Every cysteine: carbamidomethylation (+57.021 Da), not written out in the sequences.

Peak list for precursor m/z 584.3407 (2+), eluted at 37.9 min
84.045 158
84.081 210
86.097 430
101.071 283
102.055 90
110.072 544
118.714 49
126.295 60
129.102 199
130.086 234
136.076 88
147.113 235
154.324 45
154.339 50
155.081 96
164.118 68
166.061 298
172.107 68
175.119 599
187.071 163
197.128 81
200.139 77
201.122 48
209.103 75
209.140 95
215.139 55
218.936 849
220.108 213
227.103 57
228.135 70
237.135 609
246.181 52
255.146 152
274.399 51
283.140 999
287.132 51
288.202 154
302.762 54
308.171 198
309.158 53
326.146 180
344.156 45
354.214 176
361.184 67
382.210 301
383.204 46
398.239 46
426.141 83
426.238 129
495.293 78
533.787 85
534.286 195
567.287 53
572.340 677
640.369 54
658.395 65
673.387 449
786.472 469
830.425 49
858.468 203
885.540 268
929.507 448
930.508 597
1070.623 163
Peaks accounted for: 84.045 is immonium Q-NH3; 84.081 is immonium K-NH3; 86.097 is immonium L/I; 101.071 is immonium Q; 129.102 is y1-H2O+; 130.086 is y1-NH3+; 147.113 is y1+; 155.081 is b2+; 246.181 is y2+; 255.146 is a3+; 283.140 is b3+; 354.214 is a4+; 382.210 is b4+; 398.239 is int. GQVL; 426.238 is int. PTQV; 495.293 is b5+; 572.340 is y5+; 673.387 is y6+; 786.472 is y7+; 885.540 is y8+; 1070.623 is y10+
Top hit: PGQVLTPTQVK
Conf.: confident, 99%
Alternatives: none found
Modifications: none
Calculated mass: 1166.6659 Da
Error: +0.8 ppm
Intensity explained: 45%
Backbone bonds with an ion: 8 of 10
Source protein: GH25425p (Dmel\CG6180, Q9VK60)
Protein's organism: Drosophila melanogaster
Measured neutral mass: 1166.667 Da
Order taken from the database: P7-Q9

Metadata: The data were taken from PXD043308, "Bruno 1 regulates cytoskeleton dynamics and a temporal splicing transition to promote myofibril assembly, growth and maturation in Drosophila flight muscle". The sample under study is from Drosophila melanogaster. Enzymatic digestion was performed using trypsin. Fragmentation was carried out by HCD, with Q Exactive HF as the instrument.